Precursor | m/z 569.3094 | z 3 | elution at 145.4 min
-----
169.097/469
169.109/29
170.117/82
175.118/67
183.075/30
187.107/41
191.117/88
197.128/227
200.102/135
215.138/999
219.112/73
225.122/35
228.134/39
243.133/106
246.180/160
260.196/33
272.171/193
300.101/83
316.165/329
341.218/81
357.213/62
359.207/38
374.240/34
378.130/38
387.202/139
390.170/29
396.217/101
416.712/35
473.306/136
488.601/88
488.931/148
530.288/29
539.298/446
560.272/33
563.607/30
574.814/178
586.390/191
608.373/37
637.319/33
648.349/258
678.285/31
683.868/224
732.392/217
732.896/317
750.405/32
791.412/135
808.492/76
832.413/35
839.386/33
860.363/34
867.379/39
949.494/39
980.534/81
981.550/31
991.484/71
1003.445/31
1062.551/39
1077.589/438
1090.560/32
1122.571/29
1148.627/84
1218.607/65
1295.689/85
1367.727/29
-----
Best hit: EIPAFAPGDTVIVQVK + a sodium ion in place of a proton (+21.982 Da) (site open) (90%)
Species: Pseudomonas aeruginosa
Annotated peaks:
- internal PA, 169.097
- internal AF-CO, 191.117
- a2, 215.138
- internal AF, 219.112
- b2-H2O, 225.122
- internal VQ, 228.134
- b2, 243.133
- y2, 246.180
- internal PAF, 316.165
- internal IVQ, 341.218
- y3-NH3, 357.213
- y3, 374.240
- internal PAFA, 387.202
- y4, 473.306
- y14 3+, 488.601
- y14 3+ 13C, 488.931
- y10-H2O 2+, 530.288
- y10 2+, 539.298
- y11 2+, 574.814
- y5, 586.390
- y12 2+, 648.349
- y13 2+, 683.868
- y14 2+, 732.392
- y14 2+ 13C, 732.896
- y9, 980.534
- b10-H2O, 1003.445
- y10, 1077.589
- y11, 1148.627
- y12, 1295.689

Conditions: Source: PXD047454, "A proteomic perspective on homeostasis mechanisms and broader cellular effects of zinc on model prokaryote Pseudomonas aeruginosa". The analysed material came from Pseudomonas aeruginosa PAO1. Experimental condition: material: cells; medium: M9 minimal medium; time: 16 h (mid-log phase). The protease used was trypsin. The experiment used Q Exactive as its mass spectrometer.